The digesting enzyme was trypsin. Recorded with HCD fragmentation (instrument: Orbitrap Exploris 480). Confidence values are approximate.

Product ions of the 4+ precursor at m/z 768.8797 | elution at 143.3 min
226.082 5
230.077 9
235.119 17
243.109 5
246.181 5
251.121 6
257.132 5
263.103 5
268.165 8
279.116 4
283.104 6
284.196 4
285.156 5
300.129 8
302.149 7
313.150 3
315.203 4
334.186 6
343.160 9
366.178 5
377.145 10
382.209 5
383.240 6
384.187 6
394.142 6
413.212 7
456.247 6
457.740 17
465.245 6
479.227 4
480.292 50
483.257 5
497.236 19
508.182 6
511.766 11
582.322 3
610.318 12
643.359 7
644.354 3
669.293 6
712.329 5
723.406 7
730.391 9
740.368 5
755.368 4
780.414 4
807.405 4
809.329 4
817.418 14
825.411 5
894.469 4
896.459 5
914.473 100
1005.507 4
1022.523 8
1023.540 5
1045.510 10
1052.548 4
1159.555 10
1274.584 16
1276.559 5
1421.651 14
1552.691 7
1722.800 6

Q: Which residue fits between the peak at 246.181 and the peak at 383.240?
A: For a gap of 137.059, the match is histidine (H), with residue mass 137.059.

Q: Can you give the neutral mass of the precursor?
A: Subtract 1.00728 from the m/z and multiply the result by 4: 3071.490 Da.

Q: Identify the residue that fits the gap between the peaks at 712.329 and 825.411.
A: gap=113.082; residue=leucine or isoleucine (L/I); residue mass=113.084

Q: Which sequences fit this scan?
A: GSAPAVNDLLGNQIGLMFDNMPSSYPHVK (prob. 99%)

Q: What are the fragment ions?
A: 246.181 [y2]; 383.240 [y3]; 480.292 [y4]; 643.359 [y5]; 730.391 [y6]; 817.418 [y7]; 914.473 [y8]; 457.740 [y8++]; 1045.510 [y9]; 1159.555 [y10]; 1274.584 [y11]; 1421.651 [y12]; 1552.691 [y13]; 1722.800 [y15]; 313.150 [b4]; 384.187 [b5]; 483.257 [b6]; 712.329 [b8]; 825.411 [b9]; 896.459 [y8-H2O]; 366.178 [b5-H2O]; 465.245 [b6-H2O]; 807.405 [b9-H2O]; 285.156 [a4]; 230.077 [internal ND]; 235.119 [internal PH]; 243.109 [internal NQ]; 251.121 [internal MF-CO]; 263.103 [internal FD]; 268.165 [internal PAV]; 279.116 [internal MF]; 284.196 [internal LLG]; 300.129 [internal GNQ]; 334.186 [internal PHV]; 343.160 [internal NDL]; 377.145 [internal FDN]; 382.209 [internal PAVN]; 394.142 [internal MFD]; 413.212 [internal LGNQ]; 456.247 [internal NDLL]; 497.236 [internal PAVND]; 508.182 [internal MFDN]; 610.318 [internal PAVNDL]

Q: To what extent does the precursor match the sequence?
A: Against the calculated m/z of 768.8784, the error is +1.7 ppm.

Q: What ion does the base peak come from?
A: m/z 914.473 is labelled y8, which refers to the last 8 residues (PSSYPHVK), charge 1+.

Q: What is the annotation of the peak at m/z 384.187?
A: The peak at m/z 384.187 is assigned to b5, which represents the first 5 residues (GSAPA), charge 1+.

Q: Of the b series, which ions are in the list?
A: b4, b5, b6, b8 and b9.